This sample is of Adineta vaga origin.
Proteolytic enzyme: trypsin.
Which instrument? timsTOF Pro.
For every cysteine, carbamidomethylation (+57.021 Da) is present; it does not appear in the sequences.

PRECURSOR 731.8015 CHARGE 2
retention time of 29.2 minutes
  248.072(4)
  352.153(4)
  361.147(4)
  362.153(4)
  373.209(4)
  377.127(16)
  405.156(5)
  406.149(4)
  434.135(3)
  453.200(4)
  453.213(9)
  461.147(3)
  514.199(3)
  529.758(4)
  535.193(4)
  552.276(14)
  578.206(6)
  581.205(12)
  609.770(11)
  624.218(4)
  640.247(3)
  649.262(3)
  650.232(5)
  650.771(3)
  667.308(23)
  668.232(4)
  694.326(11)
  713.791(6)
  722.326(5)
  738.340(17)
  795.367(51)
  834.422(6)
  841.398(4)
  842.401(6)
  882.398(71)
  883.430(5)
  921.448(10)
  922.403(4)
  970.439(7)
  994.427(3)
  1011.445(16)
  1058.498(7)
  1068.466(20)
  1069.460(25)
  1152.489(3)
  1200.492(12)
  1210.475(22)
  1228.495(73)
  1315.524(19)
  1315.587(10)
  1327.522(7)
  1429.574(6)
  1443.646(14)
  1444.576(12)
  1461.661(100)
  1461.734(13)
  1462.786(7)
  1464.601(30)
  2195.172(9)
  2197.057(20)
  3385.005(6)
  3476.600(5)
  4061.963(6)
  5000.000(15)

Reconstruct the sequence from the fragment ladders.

The precursor m/z of 731.8015 at charge 2+ translates to a neutral mass of 1461.588 Da.

We read the y series from the C-terminus, starting from water plus a proton (19.018):
y 453.213: +434.195 = residues not identified by this step
y 552.276: +99.063 = V
y 667.308: +115.032 = D
y 738.340: +71.032 = A
y 795.367: +57.027 = G
y 882.398: +87.031 = S
y 1011.445: +129.047 = E
y 1068.466: +57.021 = G
y 1228.495: +160.029 = C(+57.02)
y 1315.524: +87.029 = S
Last y ion to whole peptide (MH+): 147.07 = F

Stepping through the b ions from the N-terminus, beginning from a proton (1.007):
b 581.205: +580.198 = residues not identified by this step
b 668.232: +87.027 = S

So far the sequence reads FSCGESGADV{434.195}, with masses in place of the unread parts.

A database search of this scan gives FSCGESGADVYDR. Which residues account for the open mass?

The gap of 434.195 is YDR, calculated 434.191.
Its calculated mass is 1461.583 Da, and the precursor gives 1461.588.

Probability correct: 0.99
Peaks accounted for: y11 1228.495 | y8 882.398 | y7 795.367 | y5 667.308 | y11-H2O 1210.475 | y10 1068.466 | y12 1315.524 | y6 738.340 | b3-H2O 377.127 | y9 1011.445 | y4 552.276 | b5 581.205 | y3 453.213 | b6-H2O 650.232 | b6 668.232 | int. SC 248.072 | y12-H2O++ 649.262 | int. SCGE 434.135 | y9-NH3 994.427 | a6 640.247